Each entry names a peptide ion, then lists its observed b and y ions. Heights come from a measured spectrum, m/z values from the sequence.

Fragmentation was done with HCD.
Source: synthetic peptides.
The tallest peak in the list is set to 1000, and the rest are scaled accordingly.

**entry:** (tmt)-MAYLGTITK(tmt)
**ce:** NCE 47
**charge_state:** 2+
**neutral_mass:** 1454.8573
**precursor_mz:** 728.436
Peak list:
• 361.211 [1000] b1
• 376.276 [300] y1
• 432.248 [970] b2
• 477.323 [260] y2
• 590.407 [70] y3
• 595.311 [450] b3
• 691.455 [30] y4
• 708.395 [100] b4
• 748.477 [80] y5
• 765.417 [140] b5
• 861.561 [30] y6
• 866.464 [60] b6
$$$$

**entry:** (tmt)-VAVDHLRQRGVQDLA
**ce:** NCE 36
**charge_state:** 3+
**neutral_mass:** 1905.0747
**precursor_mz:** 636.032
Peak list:
• 203.139 [30] y2
• 329.239 [70] b1
• 376.219 [80] b5^2+
• 400.276 [50] b2
• 432.761 [20] b6^2+
• 499.344 [50] b3
• 510.811 [30] b7^2+
• 521.791 [10] y9^2+
• 574.841 [10] b8^2+
• 578.333 [30] y10^2+
• 614.371 [900] b4
• 646.863 [1000] y11^2+
• 652.891 [20] b9^2+
• 751.430 [20] b5
• 789.429 [40] y14^2+
• 886.474 [20] y8
$$$$

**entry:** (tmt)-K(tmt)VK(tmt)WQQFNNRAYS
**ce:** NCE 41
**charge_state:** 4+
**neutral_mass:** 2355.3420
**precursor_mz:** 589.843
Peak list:
• 106.050 [220] y1
• 269.113 [260] y2
• 294.218 [780] b1^2+
• 343.752 [290] b2^2+
• 348.590 [790] b3^3+
• 410.616 [540] b4^3+
• 453.302 [1000] b5^3+
• 495.988 [800] b6^3+
• 496.251 [120] y4
• 522.381 [470] b3^2+
• 545.011 [150] b7^3+
• 583.026 [380] b8^3+
• 587.428 [370] b1
• 610.294 [200] y5
• 615.420 [160] b4^2+
• 621.040 [490] b9^3+
• 679.450 [370] b5^2+
• 686.497 [70] b2
• 724.337 [450] y6
• 743.479 [190] b6^2+
• 817.013 [60] b7^2+
• 835.934 [50] y11^2+
• 871.406 [450] y7
• 874.035 [70] b8^2+
• 885.468 [70] y12^2+
• 931.056 [70] b9^2+
• 999.464 [290] y8
• 1127.523 [150] y9
• 1313.602 [160] y10
$$$$

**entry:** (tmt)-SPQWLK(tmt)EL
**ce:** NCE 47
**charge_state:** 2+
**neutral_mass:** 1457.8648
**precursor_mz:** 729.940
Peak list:
• 317.202 [1000] b1
• 414.255 [40] b2
• 542.314 [610] b3
• 618.402 [400] y3
• 728.393 [230] b4
• 731.486 [190] y4
• 841.477 [90] b5
• 917.566 [100] y5
• 1045.624 [20] y6
• 1142.677 [50] y7
$$$$

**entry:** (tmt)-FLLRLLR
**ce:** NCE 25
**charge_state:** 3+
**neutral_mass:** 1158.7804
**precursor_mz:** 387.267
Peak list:
• 175.119 [630] y1
• 201.147 [70] y3^2+
• 279.198 [40] y4^2+
• 288.203 [250] y2
• 335.740 [50] y5^2+
• 377.239 [510] b1
• 380.258 [600] b4^2+
• 392.282 [100] y6^2+
• 401.287 [610] y3
• 436.800 [280] b5^2+
• 490.323 [1000] b2
• 493.342 [650] b6^2+
• 603.407 [200] b3
$$$$

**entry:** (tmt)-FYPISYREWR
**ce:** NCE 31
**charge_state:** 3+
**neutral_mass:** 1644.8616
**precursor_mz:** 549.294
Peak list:
• 175.119 [230] y1
• 361.198 [960] y2
• 377.239 [160] b1
• 405.206 [50] y5^2+
• 448.722 [20] y6^2+
• 490.241 [80] y3
• 540.302 [930] b2
• 553.791 [100] y8^2+
• 578.821 [210] b7^2+
• 635.322 [100] y9^2+
• 637.355 [30] b3
• 643.343 [1000] b8^2+
• 736.382 [180] b9^2+
• 750.439 [130] b4
• 837.471 [70] b5
• 896.437 [20] y6
• 1000.534 [20] b6
• 1106.574 [10] y8
$$$$

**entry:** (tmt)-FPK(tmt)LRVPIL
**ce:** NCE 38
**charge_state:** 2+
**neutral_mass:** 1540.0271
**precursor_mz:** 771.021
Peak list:
• 245.186 [30] y2
• 342.239 [120] y3
• 377.239 [830] b1
• 441.307 [20] y4
• 472.820 [30] b4^2+
• 474.291 [20] b2
• 550.871 [590] b5^2+
• 582.905 [560] y8^2+
• 597.408 [70] y5
• 600.405 [160] b6^2+
• 648.931 [60] b7^2+
• 705.474 [160] b8^2+
• 710.492 [70] y6
• 831.549 [40] b3
• 944.633 [40] b4
• 1067.750 [40] y7
• 1100.734 [20] b5
• 1164.803 [1000] y8
$$$$

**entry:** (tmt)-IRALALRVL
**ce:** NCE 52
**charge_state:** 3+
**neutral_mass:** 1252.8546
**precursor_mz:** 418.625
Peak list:
• 132.102 [180] y1
• 231.170 [279] y2
• 250.181 [853] b2^2+
• 250.681 [148] y4^2+
• 285.700 [361] b3^2+
• 286.200 [82] y5^2+
• 342.742 [131] y6^2+
• 343.254 [1000] b1
• 377.760 [262] b5^2+
• 378.261 [82] y7^2+
• 387.271 [312] y3
• 434.303 [82] b6^2+
• 499.355 [164] b2
• 500.355 [246] y4
• 570.393 [180] b3
• 571.393 [508] y5
• 683.477 [246] b4
• 684.477 [164] y6
• 754.514 [115] b5
• 755.514 [131] y7
$$$$

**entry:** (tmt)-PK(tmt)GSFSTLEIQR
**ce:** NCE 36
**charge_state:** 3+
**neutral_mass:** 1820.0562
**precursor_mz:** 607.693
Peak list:
• 175.119 [560] y1
• 303.178 [50] y2
• 342.744 [70] b2^2+
• 371.255 [70] b3^2+
• 414.771 [160] b4^2+
• 416.262 [280] y3
• 488.305 [160] b5^2+
• 531.821 [170] b6^2+
• 545.304 [80] y4
• 582.345 [400] b7^2+
• 638.887 [340] b8^2+
• 658.388 [90] y5
• 703.408 [1000] b9^2+
• 747.927 [60] y11^2+
• 759.436 [140] y6
• 759.950 [160] b10^2+
• 823.980 [250] b11^2+
• 846.468 [240] y7
• 993.536 [100] y8
• 1080.568 [50] y9
• 1137.590 [110] y10
• 1163.682 [20] b7
• 1405.809 [30] b9
• 1494.848 [20] y11
$$$$

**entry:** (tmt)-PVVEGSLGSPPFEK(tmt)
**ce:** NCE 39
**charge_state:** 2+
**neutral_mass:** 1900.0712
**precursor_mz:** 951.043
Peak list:
• 327.223 [50] b1
• 376.276 [600] y1
• 426.291 [880] b2
• 505.318 [240] y2
• 525.360 [480] b3
• 652.387 [90] y3
• 654.402 [360] b4
• 711.424 [170] b5
• 749.440 [270] y4
• 798.456 [290] b6
• 846.492 [1000] y5
• 911.540 [110] b7
• 933.524 [90] y6
• 968.561 [160] b8
• 990.546 [130] y7
• 1055.593 [210] b9
• 1103.630 [40] y8
• 1190.662 [20] y9
• 1247.683 [60] y10
• 1376.726 [30] y11
$$$$

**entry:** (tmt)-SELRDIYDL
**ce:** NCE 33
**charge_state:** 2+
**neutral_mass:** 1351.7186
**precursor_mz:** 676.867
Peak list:
• 132.102 [10] y1
• 247.129 [30] y2
• 317.202 [20] b1
• 358.219 [40] b4^2+
• 410.192 [10] y3
• 415.732 [210] b5^2+
• 446.245 [90] b2
• 472.274 [50] b6^2+
• 553.806 [90] b7^2+
• 559.329 [30] b3
• 611.319 [1000] b8^2+
• 907.488 [70] y7
• 1036.531 [10] y8
• 1106.604 [10] b7
$$$$